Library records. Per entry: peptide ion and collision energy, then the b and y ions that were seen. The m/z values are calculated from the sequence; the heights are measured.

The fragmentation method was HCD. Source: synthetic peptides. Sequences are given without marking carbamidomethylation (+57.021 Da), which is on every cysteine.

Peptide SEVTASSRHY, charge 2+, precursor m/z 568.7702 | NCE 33
182.081 2 y1
217.082 84 b2
316.150 13 b3
319.140 4 y2
325.156 1 y5^2
360.675 4 y6^2
411.199 15 y7^2
417.198 7 b4
460.733 19 y8^2
475.241 2 y3
478.233 2 b9^2
488.235 1 b5
525.254 4 y9^2
562.273 8 y4
649.305 41 y5
720.342 51 y6
818.400 5 b8
821.390 100 y7
920.458 33 y8
955.459 1 b9

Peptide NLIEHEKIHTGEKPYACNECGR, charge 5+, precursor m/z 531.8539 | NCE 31
175.119 13 y1
228.134 22 b2
232.140 66 y2
392.171 100 y3
521.214 25 y4
635.257 19 y5
712.349 12 b18^3
729.334 29 y18^3
771.327 22 y13^2
772.348 13 y19^3

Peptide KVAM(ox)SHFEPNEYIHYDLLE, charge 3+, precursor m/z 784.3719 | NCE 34
148.060 100 y1
228.171 10 b2
261.145 48 y2
299.208 6 b3
335.671 31 b6^2
374.229 2 y3
409.205 23 b7^2
446.243 2 b4
473.726 59 b8^2
522.253 5 b9^2
533.266 3 y8^2
533.275 3 b5
579.274 7 b10^2
643.795 24 b11^2
652.319 7 y5
670.334 39 b6
703.335 3 y11^2
725.327 20 b12^2
767.857 2 y12^2
781.869 7 b13^2
789.378 15 y6
817.403 8 b7
850.398 9 b14^2
902.462 3 y7
909.920 2 y14^2
931.930 2 b15^2
946.445 26 b8
989.444 25 b16^2
1045.986 8 b17^2
1065.525 2 y8
1102.528 2 b18^2
1194.568 3 y9
1308.611 3 y10
1405.663 2 y11

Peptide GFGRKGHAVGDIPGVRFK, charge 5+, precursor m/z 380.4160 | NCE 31
147.113 4 y1
205.097 3 b2
235.147 14 y6^3
247.470 1 b7^3
262.119 1 b3
271.149 1 b8^3
275.179 1 y4^2
294.181 3 y2
303.690 11 y5^2
304.172 10 b9^3
323.179 1 b10^3
352.216 100 y6^2
361.521 5 b11^3
363.213 1 y10^3
370.701 26 b7^2
399.216 1 b12^3
406.220 35 b8^2
408.758 3 y7^2
418.220 2 b4
450.282 7 y3
455.754 13 b9^2
484.265 6 b10^2
494.284 1 y14^3
494.782 2 y9^2
541.778 48 b11^2
544.317 1 y10^2
546.315 1 b5
546.318 1 y15^3
549.351 7 y4
565.325 1 y16^3
598.320 1 b12^2
603.336 1 b6
606.372 48 y5
703.425 26 y6
740.395 2 b7
811.432 1 b8
816.509 1 y7
988.557 1 y9
1082.549 1 b11

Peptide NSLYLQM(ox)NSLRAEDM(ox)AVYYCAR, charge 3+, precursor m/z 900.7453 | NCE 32
175.119 10 y1
202.082 45 b2
246.156 3 y2
315.166 100 b3
406.187 7 y3
478.230 21 b4
569.250 14 y4
732.313 52 y5
760.835 9 y12^2
817.377 8 y13^2
826.391 3 b14^2
831.382 21 y6
860.893 9 y14^2
902.419 13 y7
917.914 20 y15^2
991.432 57 y16^2
1049.454 20 y8
1055.461 32 y17^2
1112.003 40 y18^2
1164.481 3 y9
1193.535 33 y19^2
1250.077 9 y20^2

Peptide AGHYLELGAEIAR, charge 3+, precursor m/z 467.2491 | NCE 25
129.066 10 b2
175.119 14 y1
244.645 4 y4^2
246.156 24 y2
266.125 5 b3
280.164 9 y5^2
308.674 8 y6^2
336.161 9 b6^2
359.240 48 y3
365.216 11 y7^2
392.703 9 b7^2
421.214 10 b8^2
429.188 6 b4
456.732 4 b9^2
488.283 75 y4
521.254 2 b10^2
542.272 12 b5
559.320 34 y5
616.341 100 y6
671.315 70 b6
729.425 11 y7
784.399 17 b7
841.420 24 b8
912.457 9 b9
1041.500 5 b10

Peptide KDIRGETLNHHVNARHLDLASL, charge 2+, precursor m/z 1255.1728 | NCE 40
110.071 91 imm. H
244.129 16 b2
357.213 10 b3
513.314 30 b4
699.378 19 b6
741.900 20 y13^2
768.425 25 y7
871.464 20 b15^2
995.563 22 y9
996.535 17 b17^2
1027.553 19 b9
1054.049 56 b18^2
1077.070 56 y19^2
1109.606 22 y10
1133.612 100 y20^2
1208.675 14 y11
1345.734 14 y12

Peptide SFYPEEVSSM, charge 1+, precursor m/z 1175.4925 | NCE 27
235.108 8 b2
237.090 2 y2
324.122 3 y3
398.171 9 b3
495.224 2 b4
552.233 4 y5
624.266 5 b5
753.309 25 b6
778.329 100 y7
852.377 21 b7
939.409 5 b8
941.392 26 y8
1026.442 3 b9

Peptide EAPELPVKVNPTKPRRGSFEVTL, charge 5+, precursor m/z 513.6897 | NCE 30
132.102 100 y1
201.087 13 b2
233.150 41 y2
482.279 1 b9^2
610.351 6 y16^3
643.374 3 y17^3
645.370 2 y11^2
675.725 42 y18^3
702.060 14 b19^3
702.398 9 b13^2
713.420 34 y19^3
744.420 17 y13^2
745.074 23 b20^3
756.434 9 y20^3
801.442 11 y14^2
850.976 13 y15^2
915.023 11 y16^2
1013.084 3 y18^2